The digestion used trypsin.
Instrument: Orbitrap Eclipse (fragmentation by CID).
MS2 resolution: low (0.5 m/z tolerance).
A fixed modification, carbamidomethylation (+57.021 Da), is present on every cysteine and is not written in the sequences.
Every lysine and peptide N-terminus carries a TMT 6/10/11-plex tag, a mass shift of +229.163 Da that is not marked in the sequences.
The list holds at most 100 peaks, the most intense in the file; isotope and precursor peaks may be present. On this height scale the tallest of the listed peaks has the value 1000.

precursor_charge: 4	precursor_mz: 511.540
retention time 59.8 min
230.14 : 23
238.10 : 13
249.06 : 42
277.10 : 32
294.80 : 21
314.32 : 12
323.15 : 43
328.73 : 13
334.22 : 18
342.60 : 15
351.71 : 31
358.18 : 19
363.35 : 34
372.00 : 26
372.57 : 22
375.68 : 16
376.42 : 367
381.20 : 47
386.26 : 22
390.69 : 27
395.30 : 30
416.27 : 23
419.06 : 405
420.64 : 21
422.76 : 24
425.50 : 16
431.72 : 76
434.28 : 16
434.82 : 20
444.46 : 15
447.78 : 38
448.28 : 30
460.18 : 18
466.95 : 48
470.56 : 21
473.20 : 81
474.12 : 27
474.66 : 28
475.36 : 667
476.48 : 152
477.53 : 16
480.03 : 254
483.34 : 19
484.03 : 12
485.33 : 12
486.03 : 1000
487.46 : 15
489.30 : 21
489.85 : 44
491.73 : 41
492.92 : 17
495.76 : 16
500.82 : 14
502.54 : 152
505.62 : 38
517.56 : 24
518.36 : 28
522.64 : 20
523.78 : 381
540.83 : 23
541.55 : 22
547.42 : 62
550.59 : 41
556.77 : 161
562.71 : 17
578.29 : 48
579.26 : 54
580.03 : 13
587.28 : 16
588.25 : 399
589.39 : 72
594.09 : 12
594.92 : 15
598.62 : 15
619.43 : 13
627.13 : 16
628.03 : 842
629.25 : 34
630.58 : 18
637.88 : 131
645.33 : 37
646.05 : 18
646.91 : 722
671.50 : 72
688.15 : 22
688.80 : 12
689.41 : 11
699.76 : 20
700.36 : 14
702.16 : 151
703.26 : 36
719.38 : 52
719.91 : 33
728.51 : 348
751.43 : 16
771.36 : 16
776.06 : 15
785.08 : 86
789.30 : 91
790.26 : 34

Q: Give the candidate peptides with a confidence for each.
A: QDDGGSPIRHYLVK
Estimated confidence: 99%

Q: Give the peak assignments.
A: 376.42: y1 or y4++, 419.06: y8+++, 473.20: b2, 474.12: b2 M+1, 475.36: y2, 476.48: y2 M+1, 480.03: y11-H2O+++ or b11-H2O+++, 486.03: y11+++ or b11+++, 523.78: b12+++, 556.77: b13+++ or y13-H2O+++, 588.25: b3 or y3, 628.03: y8++, 637.88: b10-H2O++, 645.33: b4, 646.91: b10++, 702.16: b5, 703.26: b5 M+1, 728.51: y11++ or b11++, 785.08: b12++, 789.30: b6, 790.26: b6 M+1

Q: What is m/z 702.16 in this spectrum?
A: The identity of the m/z 702.16 peak is b5: the first 5 residues (QDDGG), charge 1+.

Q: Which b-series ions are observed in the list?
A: b2, b4, b5, b6, b10 and b12.